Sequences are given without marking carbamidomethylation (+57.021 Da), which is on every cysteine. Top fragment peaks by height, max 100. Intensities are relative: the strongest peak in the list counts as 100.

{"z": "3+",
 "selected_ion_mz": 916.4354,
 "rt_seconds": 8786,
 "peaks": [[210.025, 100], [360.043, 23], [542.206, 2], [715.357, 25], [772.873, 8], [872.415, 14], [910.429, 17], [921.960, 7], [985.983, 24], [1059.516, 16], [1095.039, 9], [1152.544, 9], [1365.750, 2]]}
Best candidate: QSDLDAFGAVAQDGDQAGADRLVSQGR
Probability correct: 0.90
Modifications: none | Precursor error: -2.3 ppm | Matched intensity: 51% | Backbone bonds with an ion: 8 of 26 | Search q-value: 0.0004 | Neutral mass: 2746.284 Da | Order taken from the database: Q1-L4, G8-A9, A11-Q12, G14-R27
Labelled peaks:
542.21  b5-NH3
715.36  y14^2
772.87  y15^2
872.42  y17^2
910.43  prec-H2O^3
921.96  y18^2
985.98  y20^2
1059.52  y21^2
1095.04  y22^2
1152.54  y23^2

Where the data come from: Sample source (organism): Pseudomonas putida KT2440. The sample: strain: PaW85 (KT2440 isogenic); material: whole cells; genotype: wild type; medium: M9 glucose + casamino acids; time: mid-log phase. The proteins were cleaved with trypsin. Run on LTQ Orbitrap XL.